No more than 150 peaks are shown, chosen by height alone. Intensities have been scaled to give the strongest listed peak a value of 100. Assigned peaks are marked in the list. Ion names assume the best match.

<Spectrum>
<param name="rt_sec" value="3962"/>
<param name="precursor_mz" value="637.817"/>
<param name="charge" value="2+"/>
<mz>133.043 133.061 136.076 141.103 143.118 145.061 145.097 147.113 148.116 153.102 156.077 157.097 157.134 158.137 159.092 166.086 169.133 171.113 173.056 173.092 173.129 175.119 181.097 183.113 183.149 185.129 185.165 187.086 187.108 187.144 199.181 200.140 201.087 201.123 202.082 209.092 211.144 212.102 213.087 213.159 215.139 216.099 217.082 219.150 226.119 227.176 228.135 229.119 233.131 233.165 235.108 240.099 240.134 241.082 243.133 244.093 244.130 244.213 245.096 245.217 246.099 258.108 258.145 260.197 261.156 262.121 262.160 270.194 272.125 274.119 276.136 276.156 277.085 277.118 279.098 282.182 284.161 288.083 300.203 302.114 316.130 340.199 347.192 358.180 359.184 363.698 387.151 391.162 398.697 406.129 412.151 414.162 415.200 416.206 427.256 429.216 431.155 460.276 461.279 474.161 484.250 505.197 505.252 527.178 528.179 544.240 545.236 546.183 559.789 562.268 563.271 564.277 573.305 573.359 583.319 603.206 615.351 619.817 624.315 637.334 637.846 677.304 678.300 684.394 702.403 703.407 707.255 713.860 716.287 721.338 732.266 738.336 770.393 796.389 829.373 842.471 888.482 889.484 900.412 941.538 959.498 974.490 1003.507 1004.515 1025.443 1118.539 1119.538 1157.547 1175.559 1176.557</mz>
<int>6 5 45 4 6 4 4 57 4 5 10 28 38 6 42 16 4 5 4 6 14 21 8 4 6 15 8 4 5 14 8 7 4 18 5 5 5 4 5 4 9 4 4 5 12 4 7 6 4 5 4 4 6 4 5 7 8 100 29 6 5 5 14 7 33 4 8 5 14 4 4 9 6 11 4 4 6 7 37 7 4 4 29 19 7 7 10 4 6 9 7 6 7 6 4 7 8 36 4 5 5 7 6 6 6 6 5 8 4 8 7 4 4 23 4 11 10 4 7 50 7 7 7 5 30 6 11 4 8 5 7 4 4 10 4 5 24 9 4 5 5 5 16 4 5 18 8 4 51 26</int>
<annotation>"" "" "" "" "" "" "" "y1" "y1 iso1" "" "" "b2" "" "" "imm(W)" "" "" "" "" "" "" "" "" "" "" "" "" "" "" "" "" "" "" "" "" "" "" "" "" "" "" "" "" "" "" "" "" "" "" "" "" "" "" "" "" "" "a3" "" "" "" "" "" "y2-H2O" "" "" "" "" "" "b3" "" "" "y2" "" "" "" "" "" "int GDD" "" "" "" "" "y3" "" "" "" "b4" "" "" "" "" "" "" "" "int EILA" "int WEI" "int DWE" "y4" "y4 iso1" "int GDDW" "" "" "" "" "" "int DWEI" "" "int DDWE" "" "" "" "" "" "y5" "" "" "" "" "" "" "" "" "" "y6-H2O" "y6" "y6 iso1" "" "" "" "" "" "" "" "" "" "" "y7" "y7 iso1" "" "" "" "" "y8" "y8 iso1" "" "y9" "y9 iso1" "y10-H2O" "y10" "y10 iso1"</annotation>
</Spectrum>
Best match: VGDDWEILAEK
Confidence: 0.99
Modified residues: none; Explained intensity: 33%; Order taken from the database: none

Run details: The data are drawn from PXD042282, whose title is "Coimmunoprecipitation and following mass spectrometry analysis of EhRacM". The specimen is from Entamoeba histolytica HM-1:IMSS. The study asks which proteins bind the Rho small GTPase EhRacM, a negative regulator of macropinocytosis in Entamoeba histolytica. HA-tagged EhRacM and an empty HA vector (mock) were expressed in trophozoites, crosslinked, and immunoprecipitated with anti-HA. Three independent co-IP pairs were analysed by shotgun proteomics. Sample details: strain: HM-1:IMSS; material: trophozoites; genotype: HA-EhRacM overexpression; treatment: DSP crosslinking; medium: BIS medium; extract: anti-HA co-immunoprecipitation eluate. Digested with trypsin. Tandem mass spectra were obtained on Orbitrap Fusion Lumos.